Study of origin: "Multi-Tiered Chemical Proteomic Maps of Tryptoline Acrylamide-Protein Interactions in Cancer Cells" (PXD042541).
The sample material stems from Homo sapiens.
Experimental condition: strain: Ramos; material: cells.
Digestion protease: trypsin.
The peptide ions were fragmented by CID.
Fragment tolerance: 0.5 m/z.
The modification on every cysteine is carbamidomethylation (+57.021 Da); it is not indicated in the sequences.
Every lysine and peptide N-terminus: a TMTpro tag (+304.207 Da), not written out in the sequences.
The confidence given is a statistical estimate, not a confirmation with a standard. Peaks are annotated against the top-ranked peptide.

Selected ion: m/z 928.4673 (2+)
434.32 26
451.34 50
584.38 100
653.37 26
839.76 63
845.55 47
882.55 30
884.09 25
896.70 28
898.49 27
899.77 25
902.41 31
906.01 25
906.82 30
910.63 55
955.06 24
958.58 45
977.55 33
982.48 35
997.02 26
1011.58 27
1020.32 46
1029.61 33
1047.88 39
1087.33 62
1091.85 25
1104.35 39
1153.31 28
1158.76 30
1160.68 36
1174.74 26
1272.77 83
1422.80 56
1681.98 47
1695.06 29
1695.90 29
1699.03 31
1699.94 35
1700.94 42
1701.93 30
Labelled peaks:
584.38 y4
898.49 y7 +AQD
1011.58 y8 +L
1174.74 y9 +Y
1422.80 y11 +TF
434.32 b1 +E
845.55 b4 +TFY
958.58 b5 +L
1029.61 b6 +A
1272.77 b8 +QD
1681.98 b11 +FFD
Peptide matches:
1) ETFYLAQDFFDR - 99%
Mods: only the fixed ones | Theoretical neutral mass: 1854.9113 Da | Precursor mass error: +4.7 ppm | Intensity explained: 34% | Backbone bonds with an ion: 7 of 11 | Precursor neutral mass: 1854.920 Da | Residues whose order the peaks leave open: T2-F3, Q7-D8, F9-D11